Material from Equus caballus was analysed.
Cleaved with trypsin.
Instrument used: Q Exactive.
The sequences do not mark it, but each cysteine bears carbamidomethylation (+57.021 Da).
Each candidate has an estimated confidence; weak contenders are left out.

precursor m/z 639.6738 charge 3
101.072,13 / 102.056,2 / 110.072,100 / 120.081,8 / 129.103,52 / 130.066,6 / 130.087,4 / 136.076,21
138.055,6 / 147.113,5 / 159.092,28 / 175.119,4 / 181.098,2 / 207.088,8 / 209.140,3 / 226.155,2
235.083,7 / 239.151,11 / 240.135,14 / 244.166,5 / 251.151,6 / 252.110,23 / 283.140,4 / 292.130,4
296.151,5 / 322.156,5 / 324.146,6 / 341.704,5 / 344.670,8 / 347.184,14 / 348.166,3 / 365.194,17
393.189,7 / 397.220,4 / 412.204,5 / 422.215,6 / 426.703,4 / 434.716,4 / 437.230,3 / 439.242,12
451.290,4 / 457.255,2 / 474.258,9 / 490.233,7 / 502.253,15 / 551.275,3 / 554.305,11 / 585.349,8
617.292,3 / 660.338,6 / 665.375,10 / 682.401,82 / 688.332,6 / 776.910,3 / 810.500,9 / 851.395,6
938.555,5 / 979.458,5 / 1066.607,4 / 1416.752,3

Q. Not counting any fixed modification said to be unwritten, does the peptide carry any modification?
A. Negative.

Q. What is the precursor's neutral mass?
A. The neutral mass is 1916.000 Da, from (m/z − 1.00728) × 3.

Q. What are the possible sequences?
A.
1. HNLHWYQQKPGQRPK (99%)

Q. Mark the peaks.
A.
147.113: y(1)
244.166: y(2)
585.349: y(5)
682.401: y(6)
341.704: y(6)++
810.500: y(7)
938.555: y(8)
1066.607: y(9)
776.910: y(12)++
252.110: b(2)
365.194: b(3)
502.253: b(4)
688.332: b(5)
344.670: b(5)++
851.395: b(6)
979.458: b(7)
490.233: b(7)++
129.103: y(1)-H2O
130.087: y(1)-NH3
226.155: y(2)-H2O
665.375: y(6)-NH3
235.083: b(2)-NH3
347.184: b(3)-H2O
348.166: b(3)-NH3
474.258: a(4)
660.338: a(5)
251.151: LH internal
283.140: PGQ internal
292.130: YQ internal
296.151: HW-CO internal
324.146: HW internal
437.230: LHW internal
439.242: PGQR internal
551.275: NLHW internal
101.072: immonium Q
110.072: immonium H
136.076: immonium Y
159.092: immonium W

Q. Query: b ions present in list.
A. b2, b3, b4, b5, b6 and b7.